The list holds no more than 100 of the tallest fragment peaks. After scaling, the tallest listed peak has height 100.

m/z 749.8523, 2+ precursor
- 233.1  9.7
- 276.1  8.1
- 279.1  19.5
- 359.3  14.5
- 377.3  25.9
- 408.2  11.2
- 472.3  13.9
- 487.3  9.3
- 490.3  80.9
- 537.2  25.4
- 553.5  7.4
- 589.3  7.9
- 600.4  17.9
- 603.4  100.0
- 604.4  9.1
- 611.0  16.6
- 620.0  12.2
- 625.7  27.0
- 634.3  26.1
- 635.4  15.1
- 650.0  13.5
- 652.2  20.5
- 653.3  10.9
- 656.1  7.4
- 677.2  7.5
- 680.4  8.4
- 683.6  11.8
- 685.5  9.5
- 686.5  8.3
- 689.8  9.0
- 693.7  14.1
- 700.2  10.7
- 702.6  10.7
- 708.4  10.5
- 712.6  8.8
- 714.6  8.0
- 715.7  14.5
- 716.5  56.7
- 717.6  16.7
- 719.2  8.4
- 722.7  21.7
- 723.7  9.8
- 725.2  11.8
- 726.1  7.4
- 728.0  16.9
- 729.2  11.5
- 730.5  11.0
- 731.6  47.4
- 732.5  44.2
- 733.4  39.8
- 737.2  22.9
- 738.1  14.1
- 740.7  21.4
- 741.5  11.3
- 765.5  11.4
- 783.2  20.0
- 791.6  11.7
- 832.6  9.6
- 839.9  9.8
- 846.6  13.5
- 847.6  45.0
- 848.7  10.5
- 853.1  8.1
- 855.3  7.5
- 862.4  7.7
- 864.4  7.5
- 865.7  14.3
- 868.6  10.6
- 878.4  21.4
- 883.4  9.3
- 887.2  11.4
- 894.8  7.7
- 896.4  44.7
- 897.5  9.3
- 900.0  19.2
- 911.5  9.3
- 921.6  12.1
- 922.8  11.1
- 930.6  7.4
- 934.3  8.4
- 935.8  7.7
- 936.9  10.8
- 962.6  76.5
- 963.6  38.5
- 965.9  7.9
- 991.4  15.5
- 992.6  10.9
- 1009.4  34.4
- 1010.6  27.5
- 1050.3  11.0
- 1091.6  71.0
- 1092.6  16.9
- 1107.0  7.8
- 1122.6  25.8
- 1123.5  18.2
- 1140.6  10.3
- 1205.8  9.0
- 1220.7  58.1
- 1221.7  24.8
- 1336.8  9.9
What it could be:
1. YDEEDMIILTEK, probability 99%
PTMs: none
Source protein: Uncharacterized protein (SAMN02745229_02497, A0A1M5ZNI9)
Residues: 1206-1217
Precursor neutral mass: 1497.690 Da
Fragment annotation:
mz,ion
276.1,y2
279.1,b2
377.3,y3
408.2,b3
472.3,y4-H2O
490.3,y4
537.2,b4
603.4,y5
604.4,y5 13C
611.0,y10++
634.3,b5-H2O
652.2,b5
653.3,b5 13C
716.5,y6
717.6,y6 13C
783.2,b6
847.6,y7
848.7,y7 13C
878.4,b7-H2O
896.4,b7
897.5,b7 13C
962.6,y8
963.6,y8 13C
991.4,b8-H2O
1009.4,b8
1091.6,y9
1092.6,y9 13C
1122.6,b9
1123.5,b9 13C
1220.7,y10
1221.7,y10 13C

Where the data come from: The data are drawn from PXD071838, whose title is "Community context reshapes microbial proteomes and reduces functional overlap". Enzyme: trypsin. MS/MS fragmentation: CID. Fragment m/z values are accurate only to about 0.5.